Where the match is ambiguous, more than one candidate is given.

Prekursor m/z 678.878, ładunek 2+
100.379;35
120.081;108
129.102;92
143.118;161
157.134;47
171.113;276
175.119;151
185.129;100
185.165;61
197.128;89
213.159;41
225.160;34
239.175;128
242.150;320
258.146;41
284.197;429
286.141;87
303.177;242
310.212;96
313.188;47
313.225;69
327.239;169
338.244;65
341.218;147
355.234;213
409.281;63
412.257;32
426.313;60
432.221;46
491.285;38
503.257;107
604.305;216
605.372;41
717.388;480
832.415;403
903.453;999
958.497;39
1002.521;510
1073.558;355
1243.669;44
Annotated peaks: 143.118 is a2+, 157.134 is int. LA-CO, 171.113 is b2+, 175.119 is y1+, 185.129 is int. LA, 242.150 is int. GLA, 284.197 is b3+, 286.141 is int. VAD, 303.177 is y2+, 327.239 is a4+, 341.218 is int. GLAV, 355.234 is b4+, 432.221 is y3+, 503.257 is y4+, 604.305 is y5+, 717.388 is y6+, 832.415 is y7+, 903.453 is y8+, 1002.521 is y9+, 1073.558 is y10+, 1243.669 is y12+
Candidates, best first:
  LGLAVADLTAEQR 99%
Mods: none; Elemental formula: C58H101N17O20; Theoretical neutral mass: 1355.7409 Da; Explained intensity: 82%; Cleavages seen: 12 of 12; Observed mass: 1355.741 Da

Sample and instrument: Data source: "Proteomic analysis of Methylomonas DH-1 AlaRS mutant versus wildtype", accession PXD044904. The sample was taken from Methylomonas sp. Conditions of this sample: strain: DH-1; material: cells; medium: nitrate mineral salts medium with 20% methane. Protease used: trypsin. Spectra from Q Exactive Plus, fragmentation method HCD.